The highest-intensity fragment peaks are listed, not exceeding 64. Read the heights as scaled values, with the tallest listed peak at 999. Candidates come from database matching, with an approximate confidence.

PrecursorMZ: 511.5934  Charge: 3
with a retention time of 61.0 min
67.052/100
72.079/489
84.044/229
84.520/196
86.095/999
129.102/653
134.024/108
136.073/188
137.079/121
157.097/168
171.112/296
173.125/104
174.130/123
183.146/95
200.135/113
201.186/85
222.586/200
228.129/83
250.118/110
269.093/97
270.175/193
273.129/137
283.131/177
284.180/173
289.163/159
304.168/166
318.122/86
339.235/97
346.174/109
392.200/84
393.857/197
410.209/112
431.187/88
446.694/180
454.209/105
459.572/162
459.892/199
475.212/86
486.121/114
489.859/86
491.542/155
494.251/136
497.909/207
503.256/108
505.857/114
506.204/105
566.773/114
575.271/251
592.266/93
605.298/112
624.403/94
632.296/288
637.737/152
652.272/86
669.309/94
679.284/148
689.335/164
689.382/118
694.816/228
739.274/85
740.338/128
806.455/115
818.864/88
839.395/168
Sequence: GVLNYFVANHENR (99%)
PTMs: none
Theoretical neutral mass: 1531.7532 Da
Precursor error: +3.4 ppm
Taxon: Haloferax mediterranei
Order taken from the database: G1-V2, Y5-F6, N9-E11, N12-R13
Annotated peaks: 72.08 = immonium V, 84.04 = immonium E-18, 86.10 = immonium L/I, 129.10 = a2, 136.07 = immonium Y, 157.10 = b2, 289.16 = y2, 410.21 = int YFV, 566.77 = y9-17^2, 575.27 = y9^2, 632.30 = y10^2, 652.27 = y5-17, 669.31 = y5, 740.34 = y6, 839.40 = y7

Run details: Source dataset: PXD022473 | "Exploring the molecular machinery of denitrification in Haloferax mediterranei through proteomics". Sample: Haloferax mediterranei ATCC 33500. The proteins underwent trypsin digestion. Fragmentation was done with CID.